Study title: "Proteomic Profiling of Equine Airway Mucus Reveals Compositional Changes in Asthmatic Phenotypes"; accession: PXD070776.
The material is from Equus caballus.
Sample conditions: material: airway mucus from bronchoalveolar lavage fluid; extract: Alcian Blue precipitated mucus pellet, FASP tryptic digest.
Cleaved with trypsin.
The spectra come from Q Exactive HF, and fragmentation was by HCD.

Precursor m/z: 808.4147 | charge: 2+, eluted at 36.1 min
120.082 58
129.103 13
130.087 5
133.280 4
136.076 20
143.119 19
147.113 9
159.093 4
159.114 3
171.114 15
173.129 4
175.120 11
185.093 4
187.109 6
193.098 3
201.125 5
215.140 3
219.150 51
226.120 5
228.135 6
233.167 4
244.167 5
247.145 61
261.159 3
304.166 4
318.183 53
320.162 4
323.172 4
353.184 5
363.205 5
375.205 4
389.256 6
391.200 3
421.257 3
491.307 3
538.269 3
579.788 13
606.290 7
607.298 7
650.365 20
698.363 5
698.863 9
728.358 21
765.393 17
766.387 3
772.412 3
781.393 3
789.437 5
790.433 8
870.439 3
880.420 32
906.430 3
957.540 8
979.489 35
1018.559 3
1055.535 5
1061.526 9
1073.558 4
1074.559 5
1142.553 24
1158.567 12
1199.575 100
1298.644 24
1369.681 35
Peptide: FVAVGYVDDTQFVR [99%]
Elemental formula: C75H110N18O22; Error: +6.6 ppm; Share of listed intensity explained: 71%; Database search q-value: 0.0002; Source protein: MHC class I antigen (G3XDU0); Species: Equus caballus; Order taken from the database: F1-V2, T10-Q11, F12-V13
Peak annotations:
120.082 immonium F
136.076 immonium Y
143.119 VA-CO internal
171.114 VA internal
175.120 y1
219.150 a2
228.135 AVG internal
247.145 b2
318.183 b3
320.162 VGY internal
375.205 QFV internal
391.200 AVGY internal
421.257 y3
650.365 y5
765.393 y6
880.420 y7
979.489 y8
1142.553 y9
1199.575 y10
1298.644 y11
1369.681 y12